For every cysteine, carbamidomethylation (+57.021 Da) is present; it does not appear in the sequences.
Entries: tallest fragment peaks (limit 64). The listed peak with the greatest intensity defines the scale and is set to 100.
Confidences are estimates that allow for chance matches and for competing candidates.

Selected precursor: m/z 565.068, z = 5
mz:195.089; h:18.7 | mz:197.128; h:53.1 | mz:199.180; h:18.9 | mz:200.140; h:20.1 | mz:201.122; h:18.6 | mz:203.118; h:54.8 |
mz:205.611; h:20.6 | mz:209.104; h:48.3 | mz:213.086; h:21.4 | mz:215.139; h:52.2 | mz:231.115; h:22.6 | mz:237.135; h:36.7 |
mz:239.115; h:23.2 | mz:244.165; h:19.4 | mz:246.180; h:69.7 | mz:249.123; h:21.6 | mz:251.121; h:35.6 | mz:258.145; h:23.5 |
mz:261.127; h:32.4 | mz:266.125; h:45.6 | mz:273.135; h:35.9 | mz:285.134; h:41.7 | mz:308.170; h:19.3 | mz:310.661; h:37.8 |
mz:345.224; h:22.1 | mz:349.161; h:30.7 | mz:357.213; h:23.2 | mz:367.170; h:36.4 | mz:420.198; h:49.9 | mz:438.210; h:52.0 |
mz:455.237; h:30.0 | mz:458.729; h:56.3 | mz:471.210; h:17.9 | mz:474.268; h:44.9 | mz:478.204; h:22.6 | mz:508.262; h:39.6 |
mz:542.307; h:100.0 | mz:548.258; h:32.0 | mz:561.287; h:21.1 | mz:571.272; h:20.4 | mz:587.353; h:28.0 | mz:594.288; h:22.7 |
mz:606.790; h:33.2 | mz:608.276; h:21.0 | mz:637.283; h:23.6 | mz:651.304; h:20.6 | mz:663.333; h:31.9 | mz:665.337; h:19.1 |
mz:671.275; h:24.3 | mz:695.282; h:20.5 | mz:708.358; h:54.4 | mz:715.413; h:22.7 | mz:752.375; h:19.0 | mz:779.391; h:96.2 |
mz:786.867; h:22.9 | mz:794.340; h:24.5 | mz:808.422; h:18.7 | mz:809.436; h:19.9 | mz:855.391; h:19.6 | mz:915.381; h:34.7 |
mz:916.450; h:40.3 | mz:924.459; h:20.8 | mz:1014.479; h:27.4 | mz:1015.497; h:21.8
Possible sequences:
  AGHTAQVNWFHAAENGDVHAFADEVK, probability 0.99
Mods: none
Elemental formula: C125H177N37O39
Calculated mass: 2820.3004 Da
Bonds covered: 13 of 25
Interpreted peaks:
246.180,y2
458.729,y8²⁺
708.358,y6
438.210,b5
420.198,b5-H2O
266.125,b3
916.450,y8
508.262,y9²⁺
367.170,b4
548.258,b6-H2O
349.161,b4-H2O
455.237,int. VHAF
357.213,y3-H2O
786.867,y15²⁺
594.288,y11²⁺
561.287,y5
651.304,y12²⁺
855.391,y16²⁺
308.170,int. VHA
665.337,b7
471.210,int. WFH

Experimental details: This sample is of Escherichia coli origin. Cleavage enzyme: trypsin. Instrument used: Q Exactive. Fragmentation used: HCD.